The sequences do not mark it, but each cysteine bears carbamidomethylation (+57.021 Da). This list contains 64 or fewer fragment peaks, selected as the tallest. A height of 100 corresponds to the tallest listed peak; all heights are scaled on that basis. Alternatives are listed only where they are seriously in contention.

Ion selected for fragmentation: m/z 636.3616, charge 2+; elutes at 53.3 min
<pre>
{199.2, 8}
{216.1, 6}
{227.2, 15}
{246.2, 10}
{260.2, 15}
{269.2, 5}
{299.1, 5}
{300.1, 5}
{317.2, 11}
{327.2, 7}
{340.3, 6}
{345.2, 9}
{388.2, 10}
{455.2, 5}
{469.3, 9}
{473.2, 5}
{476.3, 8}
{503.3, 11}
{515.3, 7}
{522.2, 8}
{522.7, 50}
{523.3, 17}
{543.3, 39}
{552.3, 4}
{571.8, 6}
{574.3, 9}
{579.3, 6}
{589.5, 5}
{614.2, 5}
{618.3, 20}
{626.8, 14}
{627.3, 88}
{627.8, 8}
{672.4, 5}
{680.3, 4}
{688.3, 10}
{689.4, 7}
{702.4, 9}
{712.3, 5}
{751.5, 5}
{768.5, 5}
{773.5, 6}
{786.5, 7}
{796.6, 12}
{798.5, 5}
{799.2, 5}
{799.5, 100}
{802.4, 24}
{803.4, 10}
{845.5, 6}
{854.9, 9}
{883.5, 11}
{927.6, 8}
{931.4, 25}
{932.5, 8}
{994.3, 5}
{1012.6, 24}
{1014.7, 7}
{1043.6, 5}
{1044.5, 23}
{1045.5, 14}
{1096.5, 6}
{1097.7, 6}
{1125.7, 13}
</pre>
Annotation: y2 at 260.2 | a4 at 317.2 | b4-H2O at 327.2 | b4 at 345.2 | b5-H2O at 455.2 | b5 at 473.2 | y4 at 476.3 | y10^2 at 543.3 | b6-H2O at 552.3 | y5 at 589.5 | prec-H2O^2 at 627.3 | y6 at 702.4 | a8 at 768.5 | b8 at 796.6 | y7 at 799.5 | b9 at 883.5 | y8 at 927.6 | b10 at 1012.6 | y9 at 1014.7 | b11 at 1125.7
Assignment: ADASKPLLSEIK
Probability: 0.99
PTMs: none | Formula: C56H98N14O19 | Calculated monoisotopic mass: 1270.7133 Da | Precursor mass error: -3.6 ppm | Bonds covered: 10 of 11 | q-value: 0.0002 | From protein: Uncharacterized protein (AB1Y20_012916, A0AB34IMQ0) | Protein's organism: Prymnesium parvum | Residues whose order the peaks leave open: A1-D2

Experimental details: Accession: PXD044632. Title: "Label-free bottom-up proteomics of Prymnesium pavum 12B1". The analysed material came from Prymnesium parvum. Conditions of this sample: strain: 12B1; material: lyophilized cell pellet; extract: tryptic peptides (urea/SDS lysate). enzyme=trypsin. Instrument: Orbitrap Fusion, CID. The fragment scans are low resolution (about ±0.5 m/z).